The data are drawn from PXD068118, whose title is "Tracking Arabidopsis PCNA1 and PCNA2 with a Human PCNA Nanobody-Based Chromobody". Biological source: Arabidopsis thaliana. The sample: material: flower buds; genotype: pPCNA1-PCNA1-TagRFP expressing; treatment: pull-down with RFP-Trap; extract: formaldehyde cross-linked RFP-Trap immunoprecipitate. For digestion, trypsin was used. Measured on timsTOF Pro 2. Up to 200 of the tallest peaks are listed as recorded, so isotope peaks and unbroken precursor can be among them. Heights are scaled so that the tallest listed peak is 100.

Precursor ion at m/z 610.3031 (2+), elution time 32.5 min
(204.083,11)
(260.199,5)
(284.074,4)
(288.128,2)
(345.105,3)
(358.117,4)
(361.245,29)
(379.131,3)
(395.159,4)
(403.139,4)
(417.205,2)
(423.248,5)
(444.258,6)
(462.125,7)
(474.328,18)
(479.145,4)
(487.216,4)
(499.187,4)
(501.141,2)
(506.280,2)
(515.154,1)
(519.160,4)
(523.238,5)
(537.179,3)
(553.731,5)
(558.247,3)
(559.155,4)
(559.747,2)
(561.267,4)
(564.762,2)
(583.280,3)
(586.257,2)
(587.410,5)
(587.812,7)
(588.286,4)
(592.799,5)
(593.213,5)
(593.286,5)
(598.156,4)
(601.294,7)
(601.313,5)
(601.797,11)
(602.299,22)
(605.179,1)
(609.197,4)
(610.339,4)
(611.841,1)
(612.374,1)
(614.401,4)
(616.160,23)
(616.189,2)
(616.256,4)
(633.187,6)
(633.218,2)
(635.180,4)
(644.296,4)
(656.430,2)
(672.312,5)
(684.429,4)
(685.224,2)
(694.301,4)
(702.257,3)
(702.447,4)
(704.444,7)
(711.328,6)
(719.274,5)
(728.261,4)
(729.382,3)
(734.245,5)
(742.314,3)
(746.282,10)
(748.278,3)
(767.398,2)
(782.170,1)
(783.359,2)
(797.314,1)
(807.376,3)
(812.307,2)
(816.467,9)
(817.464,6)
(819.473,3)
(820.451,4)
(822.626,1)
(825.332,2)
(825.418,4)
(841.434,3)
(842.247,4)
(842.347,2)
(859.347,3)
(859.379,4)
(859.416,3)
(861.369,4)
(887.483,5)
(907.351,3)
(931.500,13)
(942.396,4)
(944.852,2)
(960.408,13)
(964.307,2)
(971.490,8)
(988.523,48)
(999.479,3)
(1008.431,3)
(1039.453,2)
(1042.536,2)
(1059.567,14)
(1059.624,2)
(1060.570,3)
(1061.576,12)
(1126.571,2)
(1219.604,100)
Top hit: C(cam)AGNDDIITIK
Reliability: near certain, 99%
Molecular formula: C50H86N14O19S
Theoretical neutral mass: 1218.5914 Da
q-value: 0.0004
Marked peaks:
204.083 a2
260.199 y2
345.105 NDD internal
361.245 y3
403.139 b4
474.328 y4
501.141 b5-NH3
587.410 y5
601.294 precursor-H2O²⁺
601.797 precursor-NH3²⁺
616.160 b6-NH3
633.187 b6
684.429 y6-H2O
702.447 y6
728.261 b7-H2O
746.282 b7
842.347 b8-NH3
859.347 b8
931.500 y8
942.396 b9-H2O
960.408 b9
971.490 y9-NH3
988.523 y9
1042.536 y10-NH3
1059.567 y10
1060.570 y10 isotope
1219.604 precursor